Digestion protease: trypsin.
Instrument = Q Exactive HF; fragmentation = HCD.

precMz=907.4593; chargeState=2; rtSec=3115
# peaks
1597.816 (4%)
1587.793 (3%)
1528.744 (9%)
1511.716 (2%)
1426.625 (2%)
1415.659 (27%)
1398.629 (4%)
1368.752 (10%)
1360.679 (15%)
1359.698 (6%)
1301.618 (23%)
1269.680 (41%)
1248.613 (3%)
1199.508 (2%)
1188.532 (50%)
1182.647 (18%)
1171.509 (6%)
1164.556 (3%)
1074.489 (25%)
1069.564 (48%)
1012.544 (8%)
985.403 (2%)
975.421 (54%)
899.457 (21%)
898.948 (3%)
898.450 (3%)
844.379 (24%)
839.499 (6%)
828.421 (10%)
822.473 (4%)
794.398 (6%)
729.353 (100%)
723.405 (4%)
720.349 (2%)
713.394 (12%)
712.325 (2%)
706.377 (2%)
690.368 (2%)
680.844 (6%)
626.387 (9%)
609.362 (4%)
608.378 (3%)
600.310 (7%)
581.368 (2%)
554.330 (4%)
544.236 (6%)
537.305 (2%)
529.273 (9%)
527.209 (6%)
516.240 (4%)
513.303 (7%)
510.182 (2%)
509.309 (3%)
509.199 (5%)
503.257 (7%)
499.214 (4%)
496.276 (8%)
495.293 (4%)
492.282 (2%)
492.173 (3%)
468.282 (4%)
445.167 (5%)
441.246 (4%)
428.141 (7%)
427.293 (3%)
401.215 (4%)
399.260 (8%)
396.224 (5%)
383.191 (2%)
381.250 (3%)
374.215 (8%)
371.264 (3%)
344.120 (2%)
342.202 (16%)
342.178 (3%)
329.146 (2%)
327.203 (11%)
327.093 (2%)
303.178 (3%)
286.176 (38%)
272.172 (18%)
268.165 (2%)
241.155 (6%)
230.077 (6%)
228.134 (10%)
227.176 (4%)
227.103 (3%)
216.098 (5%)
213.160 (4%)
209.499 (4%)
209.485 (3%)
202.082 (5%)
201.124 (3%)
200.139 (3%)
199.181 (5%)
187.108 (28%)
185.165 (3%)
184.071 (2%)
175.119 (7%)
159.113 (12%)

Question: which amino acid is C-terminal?
Arginine (R).

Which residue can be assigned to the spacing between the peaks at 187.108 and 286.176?
That is a gap of 99.068, so it matches valine (V) (residue mass 99.068).

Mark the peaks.
159.113 = a2 | 175.119 = y1 | 185.165 = VL-CO internal | 187.108 = b2 | 200.139 = LN-CO internal | 213.160 = VL internal | 227.103 = PE internal | 228.134 = LN internal | 268.165 = b3-H2O | 286.176 = b3 | 303.178 = y2 | 327.203 = VLN internal | 329.146 = EAQ internal | 342.178 = NLN internal | 371.264 = a4 | 374.215 = y3 | 381.250 = b4-H2O | 399.260 = b4 | 441.246 = NLNV internal | 495.293 = b5-H2O | 496.276 = b5-NH3 | 503.257 = y4 | 513.303 = b5 | 608.378 = b6-H2O | 609.362 = b6-NH3 | 626.387 = b6 | 712.325 = y6-NH3 | 723.405 = b7-NH3 | 729.353 = y6 | 822.473 = b8-NH3 | 839.499 = b8 | 844.379 = y7 | 898.450 = p-H2O(2+) | 898.948 = p-NH3(2+) | 975.421 = y8 | 1074.489 = y9 | 1171.509 = y10-NH3 | 1188.532 = y10 | 1301.618 = y11 | 1398.629 = y12-NH3 | 1415.659 = y12 | 1528.744 = y13

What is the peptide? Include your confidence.
SVVLNLNVMDPEEAQR [99%]

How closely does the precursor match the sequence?
0.0 ppm, based on a calculated m/z of 907.4593.

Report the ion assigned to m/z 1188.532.
The signal at m/z 1188.532 corresponds to y10, namely the last 10 residues (NVMDPEEAQR), charge 1+.